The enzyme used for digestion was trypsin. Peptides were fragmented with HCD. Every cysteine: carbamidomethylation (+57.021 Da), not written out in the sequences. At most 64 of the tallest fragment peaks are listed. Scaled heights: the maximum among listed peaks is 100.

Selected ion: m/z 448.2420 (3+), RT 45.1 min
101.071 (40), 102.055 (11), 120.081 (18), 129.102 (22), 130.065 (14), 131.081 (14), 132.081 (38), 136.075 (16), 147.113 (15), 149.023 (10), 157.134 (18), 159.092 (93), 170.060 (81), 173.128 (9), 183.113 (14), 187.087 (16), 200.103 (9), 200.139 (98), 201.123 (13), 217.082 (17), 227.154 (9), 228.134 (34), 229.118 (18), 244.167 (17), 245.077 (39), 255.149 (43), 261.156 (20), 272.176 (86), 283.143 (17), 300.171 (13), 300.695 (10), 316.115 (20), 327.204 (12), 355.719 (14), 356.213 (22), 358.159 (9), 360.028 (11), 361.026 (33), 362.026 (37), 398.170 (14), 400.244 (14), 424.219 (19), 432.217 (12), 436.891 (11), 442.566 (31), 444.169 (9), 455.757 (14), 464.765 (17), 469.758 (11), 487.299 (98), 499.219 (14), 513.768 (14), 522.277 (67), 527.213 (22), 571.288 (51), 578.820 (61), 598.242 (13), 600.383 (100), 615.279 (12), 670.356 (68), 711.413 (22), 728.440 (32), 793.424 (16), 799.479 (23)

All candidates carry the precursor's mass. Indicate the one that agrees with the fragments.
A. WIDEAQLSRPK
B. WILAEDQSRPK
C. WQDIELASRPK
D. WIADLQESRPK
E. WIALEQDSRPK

A, i.e. WIDEAQLSRPK.

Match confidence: 0.99
Peaks accounted for:
m/z 147.113: y1
m/z 244.167: y2
m/z 487.299: y4
m/z 600.383: y5
m/z 300.695: y5^2
m/z 728.440: y6
m/z 799.479: y7
m/z 400.244: y7^2
m/z 464.765: y8^2
m/z 522.277: y9^2
m/z 578.820: y10^2
m/z 300.171: b2
m/z 615.279: b5
m/z 129.102: y1-H2O
m/z 711.413: y6-NH3
m/z 355.719: y6-H2O^2
m/z 356.213: y6-NH3^2
m/z 455.757: y8-H2O^2
m/z 513.768: y9-NH3^2
m/z 272.176: a2
m/z 442.566: precursor-NH3^3
m/z 173.128: int. LS-CO
m/z 183.113: int. LS-H2O
m/z 200.103: int. AQ
m/z 201.123: int. LS
m/z 217.082: int. DE-CO
m/z 229.118: int. ID
m/z 245.077: int. DE
m/z 316.115: int. DEA
m/z 358.159: int. IDE
m/z 444.169: int. DEAQ
m/z 101.071: imm(Q)
m/z 102.055: imm(E)
m/z 159.092: imm(W)